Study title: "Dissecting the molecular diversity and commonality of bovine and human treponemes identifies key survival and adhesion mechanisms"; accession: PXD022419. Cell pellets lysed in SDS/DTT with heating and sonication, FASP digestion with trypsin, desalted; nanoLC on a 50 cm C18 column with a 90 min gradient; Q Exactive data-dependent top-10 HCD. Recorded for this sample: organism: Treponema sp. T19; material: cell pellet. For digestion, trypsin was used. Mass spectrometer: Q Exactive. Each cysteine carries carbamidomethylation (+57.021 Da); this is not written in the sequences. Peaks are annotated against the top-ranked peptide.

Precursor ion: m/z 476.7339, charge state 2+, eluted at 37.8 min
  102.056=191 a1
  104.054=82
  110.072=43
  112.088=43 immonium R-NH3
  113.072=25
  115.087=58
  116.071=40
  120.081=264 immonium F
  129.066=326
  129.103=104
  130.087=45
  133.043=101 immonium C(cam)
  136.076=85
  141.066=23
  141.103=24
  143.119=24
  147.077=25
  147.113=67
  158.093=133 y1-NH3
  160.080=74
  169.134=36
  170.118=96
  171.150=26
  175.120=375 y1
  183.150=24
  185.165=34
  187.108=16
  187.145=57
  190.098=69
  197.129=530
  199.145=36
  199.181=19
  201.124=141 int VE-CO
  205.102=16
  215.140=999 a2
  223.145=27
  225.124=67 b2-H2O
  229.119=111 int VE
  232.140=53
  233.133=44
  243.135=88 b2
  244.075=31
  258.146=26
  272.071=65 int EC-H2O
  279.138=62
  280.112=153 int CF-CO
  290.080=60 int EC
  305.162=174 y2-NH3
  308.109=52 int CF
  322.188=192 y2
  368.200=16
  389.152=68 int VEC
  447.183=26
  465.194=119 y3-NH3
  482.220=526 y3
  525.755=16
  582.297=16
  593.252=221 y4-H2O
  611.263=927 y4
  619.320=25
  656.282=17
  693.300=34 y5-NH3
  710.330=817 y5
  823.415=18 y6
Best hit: EIVECFR
Estimated probability: 0.99
Elemental formula: C41H65N11O13S
Intensity explained: 72%
Bonds covered: 6 of 6
Observed mass: 951.453 Da